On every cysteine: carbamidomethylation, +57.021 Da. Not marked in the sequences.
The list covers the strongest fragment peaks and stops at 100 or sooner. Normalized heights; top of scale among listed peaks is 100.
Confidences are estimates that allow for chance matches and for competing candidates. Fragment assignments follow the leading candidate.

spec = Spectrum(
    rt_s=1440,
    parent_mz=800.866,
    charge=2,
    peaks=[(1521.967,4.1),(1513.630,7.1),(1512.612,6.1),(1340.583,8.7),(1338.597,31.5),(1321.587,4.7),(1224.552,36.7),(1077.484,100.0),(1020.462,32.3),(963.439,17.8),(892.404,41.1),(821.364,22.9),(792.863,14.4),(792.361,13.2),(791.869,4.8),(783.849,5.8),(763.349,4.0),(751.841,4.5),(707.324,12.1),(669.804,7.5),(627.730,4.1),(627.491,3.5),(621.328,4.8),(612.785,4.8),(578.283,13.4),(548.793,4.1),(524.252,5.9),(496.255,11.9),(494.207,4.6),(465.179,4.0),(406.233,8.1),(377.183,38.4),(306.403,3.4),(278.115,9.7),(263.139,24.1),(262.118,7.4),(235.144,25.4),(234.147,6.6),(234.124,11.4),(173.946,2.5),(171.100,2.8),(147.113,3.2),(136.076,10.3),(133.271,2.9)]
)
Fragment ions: 147.113 y1; 234.147 y2; 406.233 y4; 578.283 y6; 707.324 y7; 821.364 y8; 892.404 y9; 963.439 y10; 1020.462 y11; 1077.484 y12; 1224.552 y13; 612.785 y13^2+; 1338.597 y14; 669.804 y14^2+; 263.139 b2; 377.183 b3; 524.252 b4; 1321.587 y14-17; 763.349 b8-17; 235.144 a2; 496.255 a4; 791.869 p-18^2+; 792.361 p-17^2+; 234.124 NF-28 internal; 262.118 NF internal; 278.115 YN internal; 136.076 Y immonium; 792.863 p-17^2+ isotope
Best candidate: VYNFGGAANEGDTASK (confidence 0.99)
PTMs: none
Chemical formula: C68H101N19O26
Calculated monoisotopic mass: 1599.7165 Da
Backbone bonds with an ion: 12 of 15
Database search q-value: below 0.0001
Precursor neutral mass: 1599.717 Da
Termini: one end was not made by the enzyme

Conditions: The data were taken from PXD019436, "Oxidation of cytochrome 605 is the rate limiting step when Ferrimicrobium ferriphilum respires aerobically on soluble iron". Material from Ferrimicrobium acidiphilum DSM 19497 was analysed. The study asks which respiratory proteins let the acidophilic actinobacterium Ferrimicrobium acidiphilum oxidise extracellular ferrous iron, combining in situ absorbance kinetics on intact cells with genomic and proteomic analysis. For the proteome, a single cell pellet was digested and fractionated offline into 12 fractions, each analysed by LC-MS/MS. Recorded for this sample: strain: DSM 19497; material: cells. The protein sample was treated with trypsin for digestion. Instrument: Orbitrap Fusion; fragmentation: HCD.